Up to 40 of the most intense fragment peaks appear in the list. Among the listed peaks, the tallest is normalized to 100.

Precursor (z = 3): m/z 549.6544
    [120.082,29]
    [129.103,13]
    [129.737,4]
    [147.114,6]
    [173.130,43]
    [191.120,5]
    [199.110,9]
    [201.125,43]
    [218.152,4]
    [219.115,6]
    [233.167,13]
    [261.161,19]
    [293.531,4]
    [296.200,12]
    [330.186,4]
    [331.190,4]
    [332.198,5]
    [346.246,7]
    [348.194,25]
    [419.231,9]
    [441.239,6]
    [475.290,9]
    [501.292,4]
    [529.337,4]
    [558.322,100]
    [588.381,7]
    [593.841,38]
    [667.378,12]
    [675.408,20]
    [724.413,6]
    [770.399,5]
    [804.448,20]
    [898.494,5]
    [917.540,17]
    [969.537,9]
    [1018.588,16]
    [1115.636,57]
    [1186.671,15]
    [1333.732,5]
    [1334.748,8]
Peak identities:
558.322 → y_10++
1115.636 → y_10+
201.125 → b_2+
173.130 → a_2+
593.841 → y_11++
120.082 → imm(F)
348.194 → SIF internal
804.448 → y_7+
675.408 → y_6+
261.161 → IF internal
917.540 → y_8+
1018.588 → y_9+
1186.671 → y_11+
233.167 → IF-CO internal
129.103 → y_1-H2O+
296.200 → b_3-H2O+
667.378 → y_12++
475.290 → y_4+
419.231 → SIFA internal
199.110 → PT internal
588.381 → y_5+
346.246 → y_3+
147.114 → y_1+
441.239 → PTLE internal
219.115 → FA internal
1333.732 → y_12+
332.198 → IFA internal
191.120 → FA-CO internal
218.152 → y_2+
330.186 → SIF-H2O internal
Rank 1: ISIFAPTLESLEKAK
Match confidence: almost certain, 99%
Modified residues: none | Theoretical neutral mass: 1645.9291 Da | Error: +7.5 ppm | Share of listed intensity explained: 91% | Bond coverage: 13 of 14 | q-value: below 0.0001 | Measured neutral mass: 1645.941 Da | Order taken from the database: I1-S2

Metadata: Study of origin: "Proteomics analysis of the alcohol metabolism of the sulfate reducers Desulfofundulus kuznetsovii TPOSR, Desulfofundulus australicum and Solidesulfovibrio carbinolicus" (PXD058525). Conditions of this sample: material: cells; genotype: wild type; treatment: electron donor: ethanol; dose: 20 mM; medium: sulfate basal medium with cobalt and vitamin B12; time: mid-exponential phase. The digesting enzyme was trypsin. Which instrument and fragmentation? Orbitrap Exploris 480 and HCD.